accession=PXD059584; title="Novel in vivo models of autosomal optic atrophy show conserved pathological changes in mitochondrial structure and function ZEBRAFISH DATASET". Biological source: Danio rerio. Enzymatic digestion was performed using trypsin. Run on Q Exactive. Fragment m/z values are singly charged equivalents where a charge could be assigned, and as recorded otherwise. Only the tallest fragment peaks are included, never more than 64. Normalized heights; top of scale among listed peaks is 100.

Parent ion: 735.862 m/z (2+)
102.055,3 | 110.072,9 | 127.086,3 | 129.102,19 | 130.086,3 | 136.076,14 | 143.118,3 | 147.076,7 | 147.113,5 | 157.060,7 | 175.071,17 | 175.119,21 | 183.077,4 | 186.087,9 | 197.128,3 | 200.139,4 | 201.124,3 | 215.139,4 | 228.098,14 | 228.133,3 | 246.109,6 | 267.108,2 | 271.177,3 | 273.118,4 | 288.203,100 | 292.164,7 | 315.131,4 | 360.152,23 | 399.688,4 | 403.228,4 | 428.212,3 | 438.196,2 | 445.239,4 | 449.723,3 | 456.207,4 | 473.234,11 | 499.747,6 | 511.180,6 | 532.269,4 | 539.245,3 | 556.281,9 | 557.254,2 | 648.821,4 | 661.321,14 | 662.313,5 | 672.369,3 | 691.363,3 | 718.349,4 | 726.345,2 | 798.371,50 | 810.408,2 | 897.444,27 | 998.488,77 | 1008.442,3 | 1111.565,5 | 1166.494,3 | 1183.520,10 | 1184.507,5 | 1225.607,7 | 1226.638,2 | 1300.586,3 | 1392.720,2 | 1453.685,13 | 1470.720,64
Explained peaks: E immonium at 102.055; H immonium at 110.072; a2 at 147.076; b2-H2O at 157.060; b2 at 175.071; y1 at 175.119; internal AN at 186.087; internal IT-H2O at 197.128; internal NI-CO at 200.139; internal TV at 201.124; internal IT at 215.139; b3-H2O at 228.098; internal NI at 228.133; b3 at 246.109; internal HE at 267.108; y2-NH3 at 271.177; internal SAN at 273.118; y2 at 288.203; b4 at 360.152; y6^2 at 399.688; y3 at 403.228; a5 at 445.239; b5-NH3 at 456.207; b5 at 473.234; y8^2 at 499.747; internal HEED at 511.180; y4 at 532.269; y9^2 at 556.281; b6-NH3 at 557.254; y11^2 at 648.821; y5 at 661.321; y6 at 798.371; b8 at 810.408; y7 at 897.444; y8 at 998.488; y9 at 1111.565; b11-NH3 at 1166.494; b11 at 1183.520; y10 at 1225.607; prec at 1470.720
Top hit: SSANITVHEEDLR
Assignment confidence: 0.99
Modifications: none; Formula: C60H99N19O24; Theoretical neutral mass: 1469.7110 Da; Cleavages seen: 11 of 12; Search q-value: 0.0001; From protein: Titin isoform X1 (ttn.2, A0AC58GHF7); Residues the ladder does not order: none